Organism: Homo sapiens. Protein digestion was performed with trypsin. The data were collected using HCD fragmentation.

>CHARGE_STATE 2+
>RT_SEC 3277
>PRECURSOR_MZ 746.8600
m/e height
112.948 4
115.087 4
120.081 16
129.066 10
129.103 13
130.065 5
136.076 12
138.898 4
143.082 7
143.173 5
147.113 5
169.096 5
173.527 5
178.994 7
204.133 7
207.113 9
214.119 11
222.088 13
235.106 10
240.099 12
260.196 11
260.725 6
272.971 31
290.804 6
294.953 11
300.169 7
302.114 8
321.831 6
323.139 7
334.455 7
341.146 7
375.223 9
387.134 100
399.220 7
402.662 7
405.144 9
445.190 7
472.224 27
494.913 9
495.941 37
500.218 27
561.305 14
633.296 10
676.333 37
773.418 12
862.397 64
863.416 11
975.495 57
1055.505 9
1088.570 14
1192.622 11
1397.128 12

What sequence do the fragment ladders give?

The precursor, m/z 746.8600 with charge state 2+, has neutral mass 1491.705 Da.

y series, read from the C-terminus, starting from water plus a proton (19.018):
y1 147.113: +128.095 = K
y2 260.196: +113.083 = L/I
y3 375.223: +115.027 = D
y4 561.305: +186.082 = W
y5 676.333: +115.028 = D
y6 862.397: +186.064 = W
y7 975.495: +113.098 = L/I
y8 1088.570: +113.075 = L/I
Remainder from the last y ion to MH+: 404.14 = residues not identified by this step

Reading, N- to C-terminus: [404.14 Da]LLWDWDLK (unresolved stretches are given as masses). Leu and Ile weigh the same, so both are written L.

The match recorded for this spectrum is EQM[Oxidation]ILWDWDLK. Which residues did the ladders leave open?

- EQM[Oxidation]: calculated 404.137, observed 404.14
The whole peptide comes to 1491.707 Da, against 1491.705 measured.

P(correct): 0.99
Ions assigned: 147.113 [y1+], 260.196 [y2+], 375.223 [y3+], 561.305 [y4+], 676.333 [y5+], 862.397 [y6+], 975.495 [y7+], 1088.570 [y8+], 405.144 [b3+], 129.103 [y1-H2O+], 240.099 [b2-H2O+], 341.146 [b3-CH4SO+], 387.134 [b3-H2O+], 500.218 [b4-H2O+], 300.169 [internal-LW], 302.114 [internal-WD]